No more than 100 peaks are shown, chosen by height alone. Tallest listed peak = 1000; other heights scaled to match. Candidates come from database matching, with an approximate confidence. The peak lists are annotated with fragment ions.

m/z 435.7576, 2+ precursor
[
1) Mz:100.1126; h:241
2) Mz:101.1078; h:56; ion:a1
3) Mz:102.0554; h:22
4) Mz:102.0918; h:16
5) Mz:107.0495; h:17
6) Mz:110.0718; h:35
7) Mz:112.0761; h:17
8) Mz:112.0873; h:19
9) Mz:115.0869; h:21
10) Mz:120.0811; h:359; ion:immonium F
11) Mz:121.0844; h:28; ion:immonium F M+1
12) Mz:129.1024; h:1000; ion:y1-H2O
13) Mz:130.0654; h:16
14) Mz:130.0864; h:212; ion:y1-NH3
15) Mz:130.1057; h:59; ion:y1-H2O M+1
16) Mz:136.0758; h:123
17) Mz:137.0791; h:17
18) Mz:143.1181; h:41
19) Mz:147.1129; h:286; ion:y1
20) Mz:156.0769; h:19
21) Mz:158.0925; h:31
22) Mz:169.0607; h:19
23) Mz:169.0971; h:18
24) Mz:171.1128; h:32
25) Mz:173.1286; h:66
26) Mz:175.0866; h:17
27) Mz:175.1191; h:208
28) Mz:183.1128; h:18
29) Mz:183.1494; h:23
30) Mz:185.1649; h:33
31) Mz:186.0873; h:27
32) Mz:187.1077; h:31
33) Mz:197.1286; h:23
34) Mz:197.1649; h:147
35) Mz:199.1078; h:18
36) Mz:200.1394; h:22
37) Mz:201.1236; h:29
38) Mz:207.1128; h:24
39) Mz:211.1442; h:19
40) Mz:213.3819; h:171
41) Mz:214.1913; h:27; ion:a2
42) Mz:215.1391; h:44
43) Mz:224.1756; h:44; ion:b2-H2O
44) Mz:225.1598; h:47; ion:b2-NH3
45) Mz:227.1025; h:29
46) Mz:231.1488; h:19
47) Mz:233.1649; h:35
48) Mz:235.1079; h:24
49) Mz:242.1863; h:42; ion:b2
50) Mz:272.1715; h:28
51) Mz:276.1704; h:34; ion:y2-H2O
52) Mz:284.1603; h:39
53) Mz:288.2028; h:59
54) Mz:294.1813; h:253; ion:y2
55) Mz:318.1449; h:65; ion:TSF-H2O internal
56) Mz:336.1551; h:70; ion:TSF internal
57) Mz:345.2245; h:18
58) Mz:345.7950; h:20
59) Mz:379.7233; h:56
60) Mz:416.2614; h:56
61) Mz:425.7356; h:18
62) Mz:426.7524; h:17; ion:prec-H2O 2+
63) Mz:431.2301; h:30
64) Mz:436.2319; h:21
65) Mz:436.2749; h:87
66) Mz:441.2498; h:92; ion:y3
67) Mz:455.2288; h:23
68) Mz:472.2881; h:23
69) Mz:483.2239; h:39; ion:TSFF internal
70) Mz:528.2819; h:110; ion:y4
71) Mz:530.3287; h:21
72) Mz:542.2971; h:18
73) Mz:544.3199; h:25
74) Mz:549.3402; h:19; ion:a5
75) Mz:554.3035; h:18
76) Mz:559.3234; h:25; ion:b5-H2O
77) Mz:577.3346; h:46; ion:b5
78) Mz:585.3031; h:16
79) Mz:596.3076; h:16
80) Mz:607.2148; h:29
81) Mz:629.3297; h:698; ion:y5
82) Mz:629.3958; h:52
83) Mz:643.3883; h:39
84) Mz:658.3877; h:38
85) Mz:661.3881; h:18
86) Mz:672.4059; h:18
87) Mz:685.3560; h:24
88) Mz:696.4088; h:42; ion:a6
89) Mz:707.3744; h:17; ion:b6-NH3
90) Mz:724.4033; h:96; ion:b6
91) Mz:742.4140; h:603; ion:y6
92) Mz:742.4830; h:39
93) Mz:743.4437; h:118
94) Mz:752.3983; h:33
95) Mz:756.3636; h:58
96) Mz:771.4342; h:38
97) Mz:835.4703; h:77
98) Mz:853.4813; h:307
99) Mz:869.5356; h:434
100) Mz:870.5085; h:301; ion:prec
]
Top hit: KLTSFFK [high]
Mods: none
Calculated mass: 869.5011 Da
Precursor error: -0.5 ppm
Bond coverage: 6 of 6
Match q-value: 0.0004
Protein: Cytosolic iron-sulfur assembly component 3 (CIAO3, Q9H6Q4)
Position in protein: 138-144
Observed mass: 869.501 Da

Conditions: Species sampled: Homo sapiens. The sample: strain: HEK293; material: cell lysate pull-down (bound fraction); extract: nanotrap immunoprecipitation. Proteins were digested with trypsin. Tandem mass spectra were obtained on Q Exactive HF. Fragment m/z values are singly charged equivalents where a charge could be assigned, and as recorded otherwise.